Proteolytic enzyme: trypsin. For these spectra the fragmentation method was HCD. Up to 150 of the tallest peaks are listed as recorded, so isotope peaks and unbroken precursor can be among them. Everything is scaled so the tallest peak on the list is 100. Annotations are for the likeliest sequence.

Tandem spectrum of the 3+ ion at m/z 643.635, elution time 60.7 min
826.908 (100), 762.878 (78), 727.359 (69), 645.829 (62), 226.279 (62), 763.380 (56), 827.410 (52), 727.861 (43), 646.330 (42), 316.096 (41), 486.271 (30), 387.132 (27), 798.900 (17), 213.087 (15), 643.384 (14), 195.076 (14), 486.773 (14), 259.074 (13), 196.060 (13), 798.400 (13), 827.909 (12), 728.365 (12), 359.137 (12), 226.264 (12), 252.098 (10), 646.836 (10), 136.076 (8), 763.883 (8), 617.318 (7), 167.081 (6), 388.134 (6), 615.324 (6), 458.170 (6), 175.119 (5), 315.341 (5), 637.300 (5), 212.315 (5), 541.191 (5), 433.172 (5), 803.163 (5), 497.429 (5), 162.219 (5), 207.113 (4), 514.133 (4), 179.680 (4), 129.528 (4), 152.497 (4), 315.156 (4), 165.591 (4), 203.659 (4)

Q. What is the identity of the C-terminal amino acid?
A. R = arginine.

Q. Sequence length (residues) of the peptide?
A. Peptide length = 18 residues.

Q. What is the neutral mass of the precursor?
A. 1927.883 Da, the result of (m/z minus 1.00728) times 3.

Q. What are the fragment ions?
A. imm(Y) at 136.076 | y1 at 175.119 | b2-CH4SO at 213.087 | b2-H2O at 259.074 | b3-H2O at 316.096 | b4-H2O at 387.132 | b4-H2O isotope at 388.134 | b5-H2O at 458.170 | y9(2+) at 486.271 | y9(2+) isotope at 486.773 | y6 at 615.324 | y11(2+) at 617.318 | y12(2+) at 645.829 | y12(2+) isotope at 646.330 | y12(2+) 2nd isotope at 646.836 | y13(2+) at 727.359 | y13(2+) isotope at 727.861 | y13(2+) 2nd isotope at 728.365 | y14(2+) at 762.878 | y14(2+) isotope at 763.380 | y14(2+) 2nd isotope at 763.883 | y15(2+) at 798.400 | y15(2+) isotope at 798.900 | y16(2+) at 826.908 | y16(2+) isotope at 827.410 | y16(2+) 2nd isotope at 827.909

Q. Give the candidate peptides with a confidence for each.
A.
* EM[Oxidation]GAAYGFDLSRPAANSR 99%

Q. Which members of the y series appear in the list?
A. y1, y6, y9, y11, y12, y13, y14, y15 and y16.

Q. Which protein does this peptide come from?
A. formate C-acetyltransferase (pfl, Q1RS83, Chlamydomonas reinhardtii), residues 331 to 348 (shared; other genes: 1).

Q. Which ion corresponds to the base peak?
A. m/z 826.908 is due to y16(2+), that is, the last 16 residues (GAAYGFDLSRPAANSR), charge 2+.

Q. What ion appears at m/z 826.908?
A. m/z 826.908 is due to y16(2+), that is, the last 16 residues (GAAYGFDLSRPAANSR), charge 2+.